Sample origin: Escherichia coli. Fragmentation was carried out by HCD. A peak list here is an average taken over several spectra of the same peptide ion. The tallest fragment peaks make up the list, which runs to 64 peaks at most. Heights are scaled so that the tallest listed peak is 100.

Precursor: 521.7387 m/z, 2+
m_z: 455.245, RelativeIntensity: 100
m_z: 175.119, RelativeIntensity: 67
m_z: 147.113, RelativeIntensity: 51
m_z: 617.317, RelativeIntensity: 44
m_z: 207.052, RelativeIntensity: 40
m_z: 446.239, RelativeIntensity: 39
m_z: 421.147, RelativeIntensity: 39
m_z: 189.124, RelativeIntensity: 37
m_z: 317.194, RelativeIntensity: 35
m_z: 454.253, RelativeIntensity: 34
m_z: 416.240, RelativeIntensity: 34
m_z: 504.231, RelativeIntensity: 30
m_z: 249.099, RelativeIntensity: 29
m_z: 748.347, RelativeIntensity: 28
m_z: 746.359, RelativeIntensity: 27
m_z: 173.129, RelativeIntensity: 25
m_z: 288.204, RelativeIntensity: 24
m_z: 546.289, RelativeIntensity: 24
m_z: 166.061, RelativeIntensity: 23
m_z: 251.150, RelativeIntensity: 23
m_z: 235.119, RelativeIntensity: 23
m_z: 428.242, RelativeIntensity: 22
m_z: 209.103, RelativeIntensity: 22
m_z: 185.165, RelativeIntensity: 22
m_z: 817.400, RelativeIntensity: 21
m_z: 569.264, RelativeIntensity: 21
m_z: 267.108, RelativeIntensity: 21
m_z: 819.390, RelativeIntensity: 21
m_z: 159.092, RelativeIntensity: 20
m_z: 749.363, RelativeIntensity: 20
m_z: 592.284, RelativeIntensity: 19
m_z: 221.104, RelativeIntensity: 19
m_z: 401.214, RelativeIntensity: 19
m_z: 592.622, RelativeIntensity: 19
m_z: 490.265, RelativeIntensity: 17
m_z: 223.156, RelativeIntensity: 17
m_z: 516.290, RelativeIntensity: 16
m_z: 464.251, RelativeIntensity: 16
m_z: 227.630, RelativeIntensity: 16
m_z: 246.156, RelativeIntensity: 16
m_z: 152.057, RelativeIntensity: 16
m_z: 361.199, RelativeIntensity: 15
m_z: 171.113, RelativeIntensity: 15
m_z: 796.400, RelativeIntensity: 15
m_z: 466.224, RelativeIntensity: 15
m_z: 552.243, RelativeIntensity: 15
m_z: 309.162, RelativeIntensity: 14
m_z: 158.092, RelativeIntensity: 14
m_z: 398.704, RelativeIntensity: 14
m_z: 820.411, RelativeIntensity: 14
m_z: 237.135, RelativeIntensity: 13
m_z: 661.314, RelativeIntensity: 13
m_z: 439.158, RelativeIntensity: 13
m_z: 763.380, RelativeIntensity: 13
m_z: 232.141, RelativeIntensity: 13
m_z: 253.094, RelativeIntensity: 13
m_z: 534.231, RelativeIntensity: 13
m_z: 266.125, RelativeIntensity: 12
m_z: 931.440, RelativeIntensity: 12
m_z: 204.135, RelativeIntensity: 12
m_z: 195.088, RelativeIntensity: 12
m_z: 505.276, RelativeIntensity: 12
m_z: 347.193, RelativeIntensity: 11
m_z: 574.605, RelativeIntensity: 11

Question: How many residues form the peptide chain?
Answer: Number of residues: 9.

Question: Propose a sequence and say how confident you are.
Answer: E[Glu->pyro-Glu]NAEYHAAR 99%

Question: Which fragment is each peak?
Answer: 175.119 y(1); 617.317 y(5); 317.194 y(3); 454.253 y(4); 746.359 y(6); 817.400 y(7); 227.630 y(4)²⁺; 246.156 y(2); 466.224 y(8)²⁺; 309.162 y(5)²⁺; 158.092 y(1)-NH3; 931.440 y(8)

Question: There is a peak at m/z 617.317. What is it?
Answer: The identity of the m/z 617.317 peak is y(5): the last 5 residues (YHAAR), charge 1+.

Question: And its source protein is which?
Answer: Transcription elongation factor GreA (greA, P0A6W5), residues 44 to 52.

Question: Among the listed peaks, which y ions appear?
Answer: y1, y2, y3, y4, y5, y6, y7 and y8.